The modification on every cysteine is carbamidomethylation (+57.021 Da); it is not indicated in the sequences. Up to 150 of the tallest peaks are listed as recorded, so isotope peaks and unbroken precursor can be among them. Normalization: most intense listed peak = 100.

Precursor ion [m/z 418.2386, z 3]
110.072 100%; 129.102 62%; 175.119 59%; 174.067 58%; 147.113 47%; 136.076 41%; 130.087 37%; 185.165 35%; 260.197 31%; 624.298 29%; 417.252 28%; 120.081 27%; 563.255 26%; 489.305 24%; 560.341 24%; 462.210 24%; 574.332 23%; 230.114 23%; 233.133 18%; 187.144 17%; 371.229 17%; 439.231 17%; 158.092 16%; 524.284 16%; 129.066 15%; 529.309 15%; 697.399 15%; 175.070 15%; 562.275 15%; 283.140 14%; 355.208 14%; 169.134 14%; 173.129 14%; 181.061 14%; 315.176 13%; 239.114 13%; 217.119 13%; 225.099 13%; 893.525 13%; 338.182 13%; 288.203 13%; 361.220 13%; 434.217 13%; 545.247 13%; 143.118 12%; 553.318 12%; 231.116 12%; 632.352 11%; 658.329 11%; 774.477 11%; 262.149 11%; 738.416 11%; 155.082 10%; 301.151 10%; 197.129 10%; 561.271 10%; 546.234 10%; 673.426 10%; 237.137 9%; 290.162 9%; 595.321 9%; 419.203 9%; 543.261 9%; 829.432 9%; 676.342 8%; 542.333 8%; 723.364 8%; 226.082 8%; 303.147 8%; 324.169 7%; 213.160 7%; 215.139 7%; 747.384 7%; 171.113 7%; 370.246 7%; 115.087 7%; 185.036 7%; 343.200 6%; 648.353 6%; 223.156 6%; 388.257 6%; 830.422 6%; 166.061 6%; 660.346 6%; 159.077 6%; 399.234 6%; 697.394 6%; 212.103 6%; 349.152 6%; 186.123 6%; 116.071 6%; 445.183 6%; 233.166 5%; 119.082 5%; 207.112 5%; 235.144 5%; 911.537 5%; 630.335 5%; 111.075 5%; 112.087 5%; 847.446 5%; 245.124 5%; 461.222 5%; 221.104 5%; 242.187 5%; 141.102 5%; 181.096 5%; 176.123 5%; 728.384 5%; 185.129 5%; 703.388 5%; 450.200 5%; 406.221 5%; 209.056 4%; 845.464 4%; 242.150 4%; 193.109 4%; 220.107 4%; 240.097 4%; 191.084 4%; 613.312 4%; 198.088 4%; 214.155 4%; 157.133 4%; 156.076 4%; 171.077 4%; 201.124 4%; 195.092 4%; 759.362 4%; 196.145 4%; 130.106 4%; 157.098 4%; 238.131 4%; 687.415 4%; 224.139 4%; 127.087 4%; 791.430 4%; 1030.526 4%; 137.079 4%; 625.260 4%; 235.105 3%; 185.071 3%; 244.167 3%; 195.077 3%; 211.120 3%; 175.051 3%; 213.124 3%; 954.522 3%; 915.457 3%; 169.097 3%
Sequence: QNVHTLATQLK
Conf.: 99%
Chemical formula: C54H93N17O17
Monoisotopic mass: 1251.6935 Da
Bonds covered: 8 of 10
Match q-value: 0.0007
Neutral mass: 1251.694 Da
Marked peaks:
- y(1), 147.11
- y(2), 260.20
- y(3), 388.26
- y(4), 489.31
- y(5), 560.34
- y(6), 673.43
- y(7), 774.48
- y(8), 911.54
- y(1)-H2O, 129.10
- y(1)-NH3, 130.09
- y(2)-H2O, 242.19
- y(3)-H2O, 370.25
- y(3)-NH3, 371.23
- y(5)-H2O, 542.33
- y(8)-H2O, 893.53
- b(2)-H2O, 225.10
- b(2)-NH3, 226.08
- b(3)-H2O, 324.17
- b(4)-H2O, 461.22
- b(4)-NH3, 462.21
- b(5)-H2O, 562.28
- b(5)-NH3, 563.26
- b(6)-NH3, 676.34
- b(6)-H2O 2+, 338.18
- b(7)-NH3, 747.38
- b(8)-H2O, 847.45
- int(ATQ-H2O), 283.14
- int(ATQ), 301.15
- int(TQL), 343.20
- imm. H, 110.07
- imm. H isotope, 111.08
- y(1)-H2O isotope, 130.11

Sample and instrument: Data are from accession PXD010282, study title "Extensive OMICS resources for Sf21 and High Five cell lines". The study's record names Spodoptera frugiperda and Trichoplusia ni. The sample: strain: Sf21; material: cells; extract: tryptic peptides, high pH reversed-phase prefractionated; method: MaxQuant Andromeda peak list, HCD FTMS. Peptides were generated by digestion with trypsin. Charge deconvolution was applied to those fragments whose charge was readable.